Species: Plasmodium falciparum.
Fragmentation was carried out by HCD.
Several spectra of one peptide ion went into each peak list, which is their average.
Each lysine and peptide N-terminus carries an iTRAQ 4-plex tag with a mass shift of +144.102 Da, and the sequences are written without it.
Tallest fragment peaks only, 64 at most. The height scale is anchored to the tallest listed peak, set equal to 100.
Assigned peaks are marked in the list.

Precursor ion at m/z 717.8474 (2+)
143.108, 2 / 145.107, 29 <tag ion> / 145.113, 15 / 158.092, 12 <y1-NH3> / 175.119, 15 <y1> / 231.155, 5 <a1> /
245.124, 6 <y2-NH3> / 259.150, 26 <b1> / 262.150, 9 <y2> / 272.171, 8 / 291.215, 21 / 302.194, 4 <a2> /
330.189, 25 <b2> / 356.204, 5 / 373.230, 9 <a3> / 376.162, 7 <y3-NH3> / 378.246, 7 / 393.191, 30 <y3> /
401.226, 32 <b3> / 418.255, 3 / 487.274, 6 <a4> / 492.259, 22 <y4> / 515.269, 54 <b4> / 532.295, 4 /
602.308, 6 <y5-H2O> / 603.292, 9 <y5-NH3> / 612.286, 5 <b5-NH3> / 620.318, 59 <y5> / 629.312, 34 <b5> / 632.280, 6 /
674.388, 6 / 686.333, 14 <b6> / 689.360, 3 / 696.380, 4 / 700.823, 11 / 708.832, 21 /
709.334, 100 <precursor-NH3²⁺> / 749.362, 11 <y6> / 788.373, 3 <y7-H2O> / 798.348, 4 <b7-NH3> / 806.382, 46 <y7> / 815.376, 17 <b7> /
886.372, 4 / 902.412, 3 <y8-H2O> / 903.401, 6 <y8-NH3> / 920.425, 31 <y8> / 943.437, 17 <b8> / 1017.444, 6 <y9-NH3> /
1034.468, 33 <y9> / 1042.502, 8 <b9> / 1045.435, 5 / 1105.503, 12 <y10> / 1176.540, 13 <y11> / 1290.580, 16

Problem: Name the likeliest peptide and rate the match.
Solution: NAANNGEQVMSR
How sure: 99%

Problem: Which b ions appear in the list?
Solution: b1, b2, b3, b4, b5, b6, b7, b8 and b9.

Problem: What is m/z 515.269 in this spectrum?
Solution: At m/z 515.269: b4, corresponding to the first 4 residues (NAAN), charge 1+.

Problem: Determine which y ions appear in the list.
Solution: y1, y2, y3, y4, y5, y6, y7, y8, y9, y10 and y11.